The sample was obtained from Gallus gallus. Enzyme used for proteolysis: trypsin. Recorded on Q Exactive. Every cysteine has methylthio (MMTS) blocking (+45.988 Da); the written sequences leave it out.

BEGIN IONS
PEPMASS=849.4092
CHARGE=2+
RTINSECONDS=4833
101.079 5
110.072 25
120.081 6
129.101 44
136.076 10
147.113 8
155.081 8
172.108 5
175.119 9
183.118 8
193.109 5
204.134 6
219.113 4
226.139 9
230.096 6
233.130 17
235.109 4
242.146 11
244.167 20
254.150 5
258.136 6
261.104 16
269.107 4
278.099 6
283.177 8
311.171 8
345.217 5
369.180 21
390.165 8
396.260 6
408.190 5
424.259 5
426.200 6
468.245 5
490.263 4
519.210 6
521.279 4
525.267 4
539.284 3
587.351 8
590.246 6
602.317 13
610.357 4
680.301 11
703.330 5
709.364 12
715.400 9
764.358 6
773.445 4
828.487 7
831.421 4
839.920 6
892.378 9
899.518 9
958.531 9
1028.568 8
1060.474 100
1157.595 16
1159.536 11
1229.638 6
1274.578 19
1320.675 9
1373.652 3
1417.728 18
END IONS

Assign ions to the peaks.
175.119 y1
680.301 y6
892.378 y8
1060.474 y10
1159.536 y11
1274.578 y12
1373.652 y13
764.358 y15^2
424.259 b5
539.284 b6
521.279 b6-H2O
396.260 a5
254.150 internal PGV
311.171 internal GPGV
369.180 internal PGVD
468.245 internal PGVDV

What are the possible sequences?
  IGPGVDVPAPDMSTGER: near certain

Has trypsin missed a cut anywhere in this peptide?
It has none.

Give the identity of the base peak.
The peak at m/z 1060.474 is assigned to y10, which represents the last 10 residues (PAPDMSTGER), charge 1+.

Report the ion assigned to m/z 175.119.
m/z 175.119 is assigned as y1, that is, the last residue (R), charge 1+.